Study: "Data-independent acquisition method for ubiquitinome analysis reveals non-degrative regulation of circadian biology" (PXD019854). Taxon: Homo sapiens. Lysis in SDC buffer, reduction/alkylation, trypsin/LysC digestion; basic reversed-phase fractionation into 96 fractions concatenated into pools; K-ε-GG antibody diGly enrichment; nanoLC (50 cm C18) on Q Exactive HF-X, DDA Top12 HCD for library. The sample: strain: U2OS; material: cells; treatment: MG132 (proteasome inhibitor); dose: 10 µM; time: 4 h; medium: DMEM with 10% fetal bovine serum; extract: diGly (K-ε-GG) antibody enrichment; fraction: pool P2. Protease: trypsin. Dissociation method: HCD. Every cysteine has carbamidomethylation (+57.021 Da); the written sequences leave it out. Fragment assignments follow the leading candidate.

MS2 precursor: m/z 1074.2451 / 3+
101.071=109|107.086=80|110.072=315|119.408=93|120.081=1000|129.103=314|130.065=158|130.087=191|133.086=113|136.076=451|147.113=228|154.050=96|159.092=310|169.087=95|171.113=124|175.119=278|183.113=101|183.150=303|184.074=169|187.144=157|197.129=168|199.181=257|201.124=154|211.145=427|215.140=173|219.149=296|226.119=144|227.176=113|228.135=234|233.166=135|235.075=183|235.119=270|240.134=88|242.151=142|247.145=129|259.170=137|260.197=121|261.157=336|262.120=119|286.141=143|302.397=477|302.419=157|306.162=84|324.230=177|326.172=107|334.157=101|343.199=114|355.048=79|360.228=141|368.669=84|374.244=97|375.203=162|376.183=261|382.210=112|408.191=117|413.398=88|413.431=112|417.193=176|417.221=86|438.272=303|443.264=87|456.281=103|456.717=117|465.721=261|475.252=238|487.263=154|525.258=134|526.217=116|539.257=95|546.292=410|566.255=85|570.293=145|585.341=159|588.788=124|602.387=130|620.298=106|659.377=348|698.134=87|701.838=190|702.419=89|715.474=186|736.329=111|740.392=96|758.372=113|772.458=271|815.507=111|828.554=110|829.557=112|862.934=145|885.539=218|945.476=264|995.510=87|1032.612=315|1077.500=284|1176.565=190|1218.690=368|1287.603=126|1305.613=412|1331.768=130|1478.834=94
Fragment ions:
120.081  immonium F
211.145  internal-PL
1305.613  b12
546.292  y6
1218.690  y11
659.377  y7
261.157  y3
110.072  immonium H
1032.612  y10
129.103  y1-H2O
159.092  immonium W
183.150  internal-PL-CO
438.272  internal-PLLN
219.149  internal-FV-CO
1077.500  b10
772.458  y8
235.119  b2
945.476  b17(2+)
465.721  b9(2+)
376.183  y4
199.181  internal-LL-CO
475.252  y5
228.135  internal-LN
147.113  y1
885.539  y9
130.087  y1-NH3
1176.565  b11
701.838  b13(2+)
324.230  internal-PLL
417.193  b8(2+)
375.203  internal-LNF
585.341  internal-PLLNF
201.124  internal-SI
570.293  internal-PPFVE
862.934  b16-H2O(2+)
286.141  internal-AVD
1331.768  y12
247.145  internal-FV
1287.603  b12-H2O
171.113  internal-AV
588.788  b11(2+)
262.120  internal-NF
456.717  b9-H2O(2+)
408.191  b8-H2O(2+)
227.176  internal-LL
758.372  b14(2+)
736.329  b7
326.172  internal-VEP
334.157  internal-WF
183.113  internal-SI-H2O
374.244  internal-FLL
539.257  b10(2+)
1478.834  y13
417.221  b4-H2O
306.162  internal-WF-CO
368.669  b7(2+)
Suggested sequence: HPSIEDGPPFVEPLLNFIWFLLLAVDGGK
Certainty: 0.99
Modifications: none | Calculated mass: 3219.7009 Da | Share of listed intensity explained: 67% | Cleavages seen: 21 of 28 | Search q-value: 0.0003 | Observed mass: 3219.713 Da